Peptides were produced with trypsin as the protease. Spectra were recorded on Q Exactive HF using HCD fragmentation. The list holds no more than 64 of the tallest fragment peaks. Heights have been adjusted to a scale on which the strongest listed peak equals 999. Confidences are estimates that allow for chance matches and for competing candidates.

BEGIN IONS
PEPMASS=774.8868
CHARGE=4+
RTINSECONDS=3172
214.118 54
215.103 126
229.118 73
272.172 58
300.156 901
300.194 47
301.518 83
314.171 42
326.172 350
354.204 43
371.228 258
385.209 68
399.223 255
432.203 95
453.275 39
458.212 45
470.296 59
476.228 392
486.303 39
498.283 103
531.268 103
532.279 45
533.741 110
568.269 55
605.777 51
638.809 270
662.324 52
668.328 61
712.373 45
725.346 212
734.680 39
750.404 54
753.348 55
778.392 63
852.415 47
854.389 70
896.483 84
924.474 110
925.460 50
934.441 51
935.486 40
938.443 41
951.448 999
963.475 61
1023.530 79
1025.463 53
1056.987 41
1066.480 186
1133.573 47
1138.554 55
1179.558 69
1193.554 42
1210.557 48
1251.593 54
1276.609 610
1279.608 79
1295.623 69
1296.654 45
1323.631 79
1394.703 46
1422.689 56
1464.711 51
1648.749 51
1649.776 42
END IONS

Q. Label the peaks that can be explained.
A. 272.172 (y2 +PR) | 432.203 (y3 +C(+57.02)) | 531.268 (y4 +V) | 668.328 (y5 +H) | 725.346 (y6 +G) | 854.389 (y7 +E) | 951.448 (y8 +P) | 476.228 (y8²⁺) | 1066.480 (y9 +D) | 533.741 (y9²⁺) | 1179.558 (y10 +L) | 1276.609 (y11 +P) | 638.809 (y11²⁺) | 300.156 (b3 +ALD) | 399.223 (b4 +V) | 371.228 (a4) | 214.118 (VN internal) | 215.103 (DV internal) | 229.118 (LD internal) | 314.171 (DVV internal) | 326.172 (PLD internal)

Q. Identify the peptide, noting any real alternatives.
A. ALDVVNAGRPPC(+57.02)PLC(+57.02)SLPLDPEGHVC(+57.02)PR [99%]

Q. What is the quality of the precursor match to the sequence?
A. The theoretical m/z is 774.8849, which gives an error of +2.5 ppm.

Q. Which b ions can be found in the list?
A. b3 and b4.